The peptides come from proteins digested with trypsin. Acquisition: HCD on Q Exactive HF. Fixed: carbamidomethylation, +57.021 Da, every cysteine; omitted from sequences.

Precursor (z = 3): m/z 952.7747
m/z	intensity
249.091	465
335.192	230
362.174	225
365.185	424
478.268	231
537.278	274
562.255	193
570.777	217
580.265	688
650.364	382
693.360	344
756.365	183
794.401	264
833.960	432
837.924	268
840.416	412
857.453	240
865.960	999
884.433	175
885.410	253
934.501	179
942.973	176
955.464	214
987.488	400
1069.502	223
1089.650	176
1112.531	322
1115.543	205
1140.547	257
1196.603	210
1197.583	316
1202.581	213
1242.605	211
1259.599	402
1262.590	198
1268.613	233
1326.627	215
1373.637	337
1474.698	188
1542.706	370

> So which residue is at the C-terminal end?
T, that is, threonine.

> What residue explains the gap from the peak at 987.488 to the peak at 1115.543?
A gap of 128.055 fits glutamine (Q), residue mass 128.059.

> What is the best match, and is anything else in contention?
HTGAGILSM(ox)ANAGANTNGSQFFICTAKT - good

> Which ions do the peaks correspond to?
| m/z | ion |
|---|---|
| 580.265 | y5 |
| 840.416 | y7 |
| 1259.599 | y11 |
| 987.488 | y8 |
| 650.364 | b7 |
| 693.360 | y6 |
| 1373.637 | y12 |
| 1197.583 | b13 |
| 537.278 | b6 |
| 1140.547 | b12 |
| 885.410 | y17-H2O²⁺ |
| 1268.613 | b14 |
| 1069.502 | b11 |
| 570.777 | b12²⁺ |
| 955.464 | b10 |
| 1202.581 | y10 |
| 1242.605 | y11-NH3 |
| 1115.543 | y9 |
| 562.255 | y5-H2O |
| 1474.698 | y13 |
| 884.433 | b9 |

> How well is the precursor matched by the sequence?
The theoretical value, m/z 952.7850, yields a relative error of -10.8 ppm.

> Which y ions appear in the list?
y5, y6, y7, y8, y9, y10, y11, y12 and y13.

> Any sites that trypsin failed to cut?
Missed sites: 1, after K27.